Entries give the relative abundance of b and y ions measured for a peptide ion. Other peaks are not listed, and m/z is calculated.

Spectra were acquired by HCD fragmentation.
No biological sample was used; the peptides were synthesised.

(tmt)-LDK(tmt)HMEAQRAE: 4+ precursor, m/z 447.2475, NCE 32
148.060 0.02 "y1"
318.204 0.24 "b4+++"
343.254 0.02 "b1"
361.884 0.04 "b5+++"
375.199 0.03 "y3"
404.899 0.15 "b6+++"
408.273 0.61 "b3++"
417.692 0.04 "y7++"
428.578 0.04 "b7+++"
443.570 0.14 "y9+++"
458.281 0.26 "b2"
471.264 0.02 "b8+++"
476.803 1.00 "b4++"
486.222 0.03 "y8++"
503.257 0.09 "y4"
523.297 0.01 "b9+++"
542.323 0.04 "b5++"
574.294 0.36 "y5"
606.844 0.02 "b6++"
642.363 0.02 "b7++"
703.337 0.33 "y6"
834.377 0.10 "y7"

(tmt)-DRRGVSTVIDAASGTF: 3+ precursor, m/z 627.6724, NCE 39
166.086 0.39 "y1"
267.134 0.13 "y2"
329.203 0.01 "b3++"
345.197 0.21 "b1"
501.298 0.05 "b2"
550.822 0.16 "b8++"
607.364 0.10 "b9++"
664.878 1.00 "b10++"
700.396 0.25 "b11++"
714.421 0.02 "b4"
735.915 0.09 "b12++"
779.431 0.04 "b13++"
807.942 0.05 "b14++"

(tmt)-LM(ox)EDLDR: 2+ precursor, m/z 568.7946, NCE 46
175.119 1.00 "y1"
290.146 0.06 "y2"
343.254 0.19 "b1"
403.230 0.40 "y3"
490.290 0.03 "b2"
518.257 0.10 "y4"
647.299 0.06 "y5"
734.359 0.02 "b4"

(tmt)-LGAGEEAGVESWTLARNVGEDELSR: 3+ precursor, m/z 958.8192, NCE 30
175.119 0.33 "y1"
343.254 0.33 "b1"
504.278 1.00 "y4"
866.934 0.33 "y15++"
1045.019 0.33 "y19++"
1186.090 1.00 "b21++"
1250.611 0.33 "b22++"
1266.602 0.67 "y24++"

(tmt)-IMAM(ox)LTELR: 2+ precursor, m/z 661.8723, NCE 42
175.119 0.70 "y1"
288.203 1.00 "y2"
343.254 0.51 "b1"
417.246 0.15 "y3"
474.295 0.33 "b2"
518.293 0.05 "y4"
545.332 0.38 "b3"
631.377 0.10 "y5"
692.367 0.09 "b4"
805.451 0.02 "b5"
980.490 0.01 "y8"
1035.542 0.02 "b7"

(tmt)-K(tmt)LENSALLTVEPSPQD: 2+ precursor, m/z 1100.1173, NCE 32
262.103 0.08 "y2"
359.156 1.00 "y3"
446.188 0.11 "y4"
543.241 0.31 "y5"
587.428 0.06 "b1"
664.421 0.22 "b8++"
672.284 0.04 "y6"
700.512 0.03 "b2"
714.945 0.18 "b9++"
764.479 0.02 "b10++"
829.000 0.12 "b11++"
921.043 0.01 "b13++"
943.598 0.03 "b4"
1030.630 0.04 "b5"
1101.667 0.09 "b6"
1214.751 0.12 "b7"
1327.835 0.10 "b8"
1428.883 0.07 "b9"
1527.951 0.04 "b10"
1656.994 0.09 "b11"

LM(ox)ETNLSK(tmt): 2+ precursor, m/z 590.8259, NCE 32
261.127 0.33 "b2"
376.276 0.27 "y1"
390.169 0.17 "b3"
463.308 1.00 "y2"
491.217 0.06 "b4"
534.284 0.04 "y7++"
576.392 0.34 "y3"
605.260 0.09 "b5"
690.435 0.44 "y4"
718.344 0.06 "b6"
791.482 0.44 "y5"
920.525 0.68 "y6"

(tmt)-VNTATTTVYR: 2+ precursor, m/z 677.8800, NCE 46
175.119 1.00 "y1"
329.239 0.43 "b1"
338.182 0.23 "y2"
437.251 0.12 "y3"
443.282 0.37 "b2"
538.298 0.07 "y4"
544.329 0.61 "b3"
615.366 0.55 "b4"
639.346 0.08 "y5"
716.414 0.32 "b5"
740.394 0.06 "y6"
811.431 0.08 "y7"
817.462 0.14 "b6"
912.479 0.03 "y8"
918.509 0.07 "b7"
1026.521 0.09 "y9"

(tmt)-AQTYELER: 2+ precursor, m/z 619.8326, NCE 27
175.119 1.00 "y1"
301.207 0.23 "b1"
304.162 0.03 "y2"
417.246 0.41 "y3"
429.266 0.10 "b2"
530.314 0.07 "b3"
546.288 0.02 "y4"
693.377 0.05 "b4"
709.352 0.02 "y5"
810.399 0.03 "y6"
822.419 0.22 "b5"
935.504 0.08 "b6"
938.458 0.06 "y7"
1064.546 0.17 "b7"

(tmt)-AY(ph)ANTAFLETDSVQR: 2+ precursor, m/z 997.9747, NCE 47
175.119 0.83 "y1"
301.207 0.89 "b1"
303.178 0.16 "y2"
402.246 0.12 "y3"
489.278 1.00 "y4"
544.237 0.42 "b2"
604.305 0.07 "y5"
615.274 0.16 "b3"
705.353 0.10 "y6"
729.317 0.32 "b4"
830.365 0.07 "b5"
834.395 0.04 "y7"
901.402 0.13 "b6"
947.479 0.03 "y8"
1048.470 0.07 "b7"
1094.548 0.03 "y9"
1165.585 0.03 "y10"

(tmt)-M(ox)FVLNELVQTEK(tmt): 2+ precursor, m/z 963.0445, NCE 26
376.276 1.00 "y1"
377.206 0.58 "b1"
505.318 0.48 "y2"
524.274 0.33 "b2"
595.335 0.11 "y8++"
606.366 0.71 "y3"
623.342 0.87 "b3"
734.425 0.99 "y4"
736.427 0.62 "b4"
833.493 0.69 "y5"
850.469 0.26 "b5"
946.577 0.64 "y6"
979.512 0.46 "b6"
1075.620 0.33 "y7"
1092.596 0.38 "b7"
1189.663 0.83 "y8"
1191.665 0.59 "b8"
1302.747 0.95 "y9"
1319.723 0.31 "b9"
1401.815 0.36 "y10"
1420.771 0.13 "b10"
1548.883 0.44 "y11"
1549.813 0.48 "b11"

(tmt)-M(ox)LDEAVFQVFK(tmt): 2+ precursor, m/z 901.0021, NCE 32
376.276 0.86 "y1"
377.206 0.32 "b1"
490.290 0.12 "b2"
523.344 1.00 "y2"
605.317 0.38 "b3"
622.413 0.50 "y3"
734.359 0.18 "b4"
750.471 0.47 "y4"
805.396 0.27 "b5"
897.540 0.84 "y5"
904.465 0.36 "b6"
996.608 0.34 "y6"
1051.533 0.15 "b7"
1067.645 0.36 "y7"
1179.592 0.17 "b8"
1196.688 0.64 "y8"
1278.660 0.15 "b9"
1311.715 0.25 "y9"
1424.799 0.26 "y10"

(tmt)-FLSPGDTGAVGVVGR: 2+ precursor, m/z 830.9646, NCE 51
175.119 0.44 "y1"
232.140 0.15 "y2"
331.209 0.10 "y3"
377.239 1.00 "b1"
430.277 0.03 "y4"
487.299 0.08 "y5"
490.323 0.33 "b2"
577.355 0.33 "b3"
586.367 0.03 "y6"
657.404 0.02 "y7"
714.426 0.04 "y8"
731.429 0.04 "b5"
815.473 0.08 "y9"
846.456 0.10 "b6"
947.504 0.01 "b7"
1004.525 0.04 "b8"
1075.562 0.02 "b9"